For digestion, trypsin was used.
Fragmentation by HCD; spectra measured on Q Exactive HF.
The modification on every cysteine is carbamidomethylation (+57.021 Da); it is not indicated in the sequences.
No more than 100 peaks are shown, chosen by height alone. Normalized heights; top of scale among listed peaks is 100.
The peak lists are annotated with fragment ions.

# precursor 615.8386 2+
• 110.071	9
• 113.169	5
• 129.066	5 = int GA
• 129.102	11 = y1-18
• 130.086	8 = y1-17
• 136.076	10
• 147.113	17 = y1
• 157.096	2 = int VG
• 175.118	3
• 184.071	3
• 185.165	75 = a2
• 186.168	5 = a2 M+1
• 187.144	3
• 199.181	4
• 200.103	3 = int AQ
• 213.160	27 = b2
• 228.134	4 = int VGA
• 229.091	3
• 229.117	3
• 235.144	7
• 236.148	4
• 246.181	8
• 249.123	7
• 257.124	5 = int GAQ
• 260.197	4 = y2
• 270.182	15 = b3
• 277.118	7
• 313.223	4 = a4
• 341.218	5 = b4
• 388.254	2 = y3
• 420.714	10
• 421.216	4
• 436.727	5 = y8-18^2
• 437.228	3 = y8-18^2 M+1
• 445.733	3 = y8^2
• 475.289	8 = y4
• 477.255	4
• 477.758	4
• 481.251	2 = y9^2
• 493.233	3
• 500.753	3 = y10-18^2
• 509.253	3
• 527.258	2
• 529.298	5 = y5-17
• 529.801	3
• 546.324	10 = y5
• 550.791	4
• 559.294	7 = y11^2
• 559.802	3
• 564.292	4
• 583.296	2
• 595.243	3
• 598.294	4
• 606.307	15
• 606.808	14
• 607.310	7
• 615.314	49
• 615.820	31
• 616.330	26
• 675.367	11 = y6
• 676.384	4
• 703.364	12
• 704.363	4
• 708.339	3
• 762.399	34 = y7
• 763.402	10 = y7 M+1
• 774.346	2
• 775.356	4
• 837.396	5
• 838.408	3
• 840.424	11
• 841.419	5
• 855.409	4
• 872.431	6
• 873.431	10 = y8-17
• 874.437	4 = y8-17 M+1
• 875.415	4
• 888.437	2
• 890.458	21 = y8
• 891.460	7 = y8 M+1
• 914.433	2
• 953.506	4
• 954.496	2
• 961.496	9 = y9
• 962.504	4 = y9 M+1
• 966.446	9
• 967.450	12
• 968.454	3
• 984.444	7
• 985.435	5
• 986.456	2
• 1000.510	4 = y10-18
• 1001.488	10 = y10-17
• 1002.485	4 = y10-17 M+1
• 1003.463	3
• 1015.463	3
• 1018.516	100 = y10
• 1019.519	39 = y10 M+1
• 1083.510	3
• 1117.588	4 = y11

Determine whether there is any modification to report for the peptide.
No, none to report.

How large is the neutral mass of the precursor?
First m/z − 1.00728, then × 2: 1229.663 Da.

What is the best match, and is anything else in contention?
LVGAQSEASQLK, probability 0.99
Further peaks fit a co-eluting peptide: EFLHAQEEVK, charge 2, m/z 615.31; its peaks: y2 246.181, b2 277.118, b4 527.258, y6 703.364, y7 840.424, y8 953.506, b8 984.444, b9 1083.510